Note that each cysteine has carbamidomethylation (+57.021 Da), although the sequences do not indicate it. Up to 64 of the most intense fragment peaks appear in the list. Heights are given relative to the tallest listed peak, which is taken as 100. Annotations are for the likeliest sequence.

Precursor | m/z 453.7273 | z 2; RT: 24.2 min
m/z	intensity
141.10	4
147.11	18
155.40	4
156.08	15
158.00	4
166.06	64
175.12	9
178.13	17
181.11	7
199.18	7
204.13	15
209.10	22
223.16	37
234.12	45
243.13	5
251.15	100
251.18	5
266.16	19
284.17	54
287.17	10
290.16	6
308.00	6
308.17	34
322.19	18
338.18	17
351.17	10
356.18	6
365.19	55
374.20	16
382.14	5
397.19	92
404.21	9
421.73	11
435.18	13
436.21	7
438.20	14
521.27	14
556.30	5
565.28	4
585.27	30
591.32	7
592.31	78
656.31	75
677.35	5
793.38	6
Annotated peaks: 147.11 (y1), 204.13 (y2), 351.17 (y3), 438.20 (y4), 585.27 (y5), 656.31 (y6), 793.38 (y7), 397.19 (y7 2+), 251.15 (b2), 322.19 (b3), 556.30 (b5), 287.17 (y3-CH4SO), 374.20 (y4-CH4SO), 521.27 (y5-CH4SO), 592.31 (y6-CH4SO), 365.19 (y7-CH4SO 2+), 223.16 (a2), 421.73 (p-CH4SO 2+), 181.11 (HA-CO internal), 209.10 (HA internal)
Peptide call: LHAFSM(ox)GK
Confidence in the match: 0.99
Theoretical neutral mass: 905.4429 Da; Error: -3.2 ppm; Bond coverage: 7 of 7; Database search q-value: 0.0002; Protein's organism: Mus musculus; Neutral mass: 905.440 Da; Residues the ladder does not order: none

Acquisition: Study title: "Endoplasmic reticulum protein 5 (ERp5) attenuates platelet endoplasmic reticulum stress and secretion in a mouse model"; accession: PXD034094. Source species: Mus musculus. Conditions of this sample: genotype: wild type; material: platelet releasate; treatment: thrombin 0.5 U/ml; time: 5 min; sex: male. The digestion used trypsin. Spectra were recorded on Q Exactive HF using HCD fragmentation.